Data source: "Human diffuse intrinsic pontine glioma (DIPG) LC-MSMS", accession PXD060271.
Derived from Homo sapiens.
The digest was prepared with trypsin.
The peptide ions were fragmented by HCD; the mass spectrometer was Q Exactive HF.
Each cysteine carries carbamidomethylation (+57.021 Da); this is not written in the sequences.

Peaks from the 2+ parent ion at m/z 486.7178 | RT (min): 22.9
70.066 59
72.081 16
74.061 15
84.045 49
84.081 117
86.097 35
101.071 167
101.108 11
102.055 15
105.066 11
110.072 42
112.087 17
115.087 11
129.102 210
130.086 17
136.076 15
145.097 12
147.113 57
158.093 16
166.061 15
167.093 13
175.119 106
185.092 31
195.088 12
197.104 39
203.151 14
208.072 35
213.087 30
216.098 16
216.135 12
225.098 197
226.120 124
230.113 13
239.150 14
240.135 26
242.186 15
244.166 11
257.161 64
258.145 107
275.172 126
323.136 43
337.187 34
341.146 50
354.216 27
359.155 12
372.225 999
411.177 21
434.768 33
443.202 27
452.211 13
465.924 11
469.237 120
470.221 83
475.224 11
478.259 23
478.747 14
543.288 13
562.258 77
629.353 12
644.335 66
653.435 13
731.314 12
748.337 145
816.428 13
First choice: SHWSQGDR
ID confidence: 99%
Mods: none
Calculated mass: 971.4209 Da
Error: +0.1 ppm
Share of listed intensity explained: 24%
Measured neutral mass: 971.421 Da
Order not shown by the fragments: Q5-D7
Explained peaks:
* 175.119 = y1
* 475.224 = y4
* 562.258 = y5
* 748.337 = y6
* 443.202 = y7^2+
* 225.098 = b2
* 411.177 = b3
* 158.093 = y1-NH3
* 731.314 = y6-NH3
* 197.104 = a2
* 84.045 = Q-NH3 immonium
* 101.071 = Q immonium
* 110.072 = H immonium
* 112.087 = R-NH3 immonium